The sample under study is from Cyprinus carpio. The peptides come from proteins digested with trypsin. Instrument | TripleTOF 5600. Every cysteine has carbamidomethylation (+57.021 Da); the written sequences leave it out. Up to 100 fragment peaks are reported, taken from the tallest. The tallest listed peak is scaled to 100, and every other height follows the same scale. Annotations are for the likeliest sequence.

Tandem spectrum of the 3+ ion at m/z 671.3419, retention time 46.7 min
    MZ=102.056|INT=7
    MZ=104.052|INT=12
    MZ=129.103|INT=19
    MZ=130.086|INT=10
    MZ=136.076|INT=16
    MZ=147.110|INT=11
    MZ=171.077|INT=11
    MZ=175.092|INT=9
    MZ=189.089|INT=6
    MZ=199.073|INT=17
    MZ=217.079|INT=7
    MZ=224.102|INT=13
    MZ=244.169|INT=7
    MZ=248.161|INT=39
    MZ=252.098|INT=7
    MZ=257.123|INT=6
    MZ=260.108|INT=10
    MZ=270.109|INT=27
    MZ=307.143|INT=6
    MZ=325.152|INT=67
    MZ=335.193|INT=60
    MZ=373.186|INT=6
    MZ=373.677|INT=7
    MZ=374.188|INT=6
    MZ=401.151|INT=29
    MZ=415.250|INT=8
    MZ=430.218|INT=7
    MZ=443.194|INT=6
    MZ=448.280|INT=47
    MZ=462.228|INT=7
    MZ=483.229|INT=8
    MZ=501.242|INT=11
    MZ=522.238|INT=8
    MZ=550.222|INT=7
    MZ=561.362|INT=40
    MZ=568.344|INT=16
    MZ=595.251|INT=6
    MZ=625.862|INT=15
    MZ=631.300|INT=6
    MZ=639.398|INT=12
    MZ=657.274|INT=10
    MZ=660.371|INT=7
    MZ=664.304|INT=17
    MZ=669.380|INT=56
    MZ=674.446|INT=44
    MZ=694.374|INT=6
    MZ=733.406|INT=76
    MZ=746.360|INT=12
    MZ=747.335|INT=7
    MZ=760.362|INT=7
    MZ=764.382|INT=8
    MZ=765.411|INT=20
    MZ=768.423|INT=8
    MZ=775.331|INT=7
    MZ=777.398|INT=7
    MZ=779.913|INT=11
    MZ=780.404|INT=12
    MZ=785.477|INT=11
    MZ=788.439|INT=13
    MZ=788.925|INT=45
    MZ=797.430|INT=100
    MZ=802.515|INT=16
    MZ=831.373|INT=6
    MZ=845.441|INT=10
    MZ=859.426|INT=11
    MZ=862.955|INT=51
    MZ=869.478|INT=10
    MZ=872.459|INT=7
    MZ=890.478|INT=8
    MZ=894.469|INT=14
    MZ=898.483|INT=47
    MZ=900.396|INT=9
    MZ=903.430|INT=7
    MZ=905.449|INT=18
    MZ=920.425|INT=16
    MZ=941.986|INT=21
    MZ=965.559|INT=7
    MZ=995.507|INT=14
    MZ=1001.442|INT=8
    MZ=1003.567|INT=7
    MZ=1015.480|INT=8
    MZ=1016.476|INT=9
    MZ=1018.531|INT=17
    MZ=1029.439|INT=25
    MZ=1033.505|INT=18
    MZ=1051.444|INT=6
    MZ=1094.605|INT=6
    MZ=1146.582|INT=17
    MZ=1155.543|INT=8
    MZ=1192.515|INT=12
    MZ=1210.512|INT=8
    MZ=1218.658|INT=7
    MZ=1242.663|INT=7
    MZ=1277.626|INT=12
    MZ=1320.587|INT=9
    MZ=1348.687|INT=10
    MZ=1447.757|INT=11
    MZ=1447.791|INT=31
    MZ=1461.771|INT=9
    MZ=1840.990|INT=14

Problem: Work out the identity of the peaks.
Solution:
147.110: y1 +K
248.161: y2 +T
335.193: y3 +S
448.280: y4 +L
561.362: y5 +L
674.446: y6 +L
802.515: y7 +Q
965.559: y8 +Y
1094.605: y9 +E
625.862: y10^2 +R
669.380: y11^2 +S
733.406: y12^2 +Q
797.430: y13^2 +Q
862.955: y14^2 +M
898.483: y15^2 +A
941.986: y16^2 +S
217.079: b2 +ES
1210.512: b10
129.103: y1-18
130.086: y1-17
785.477: y7-17
660.371: y11-18^2
1447.791: y12-18
788.439: y13-18^2
788.925: y13-17^2
199.073: b2-18
270.109: b3-18
401.151: b4-18
657.274: b6-18
900.396: b8-18
1029.439: b9-18
1192.515: b10-18
1320.587: b11-18
102.056: a1
189.089: a2
257.123: internal-QQ
260.108: internal-MQ
373.186: internal-SRE
501.242: internal-QSRE
104.052: M immonium
136.076: Y immonium

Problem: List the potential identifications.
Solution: ESAMQQSREYQLLLSTK (prob. 0.99)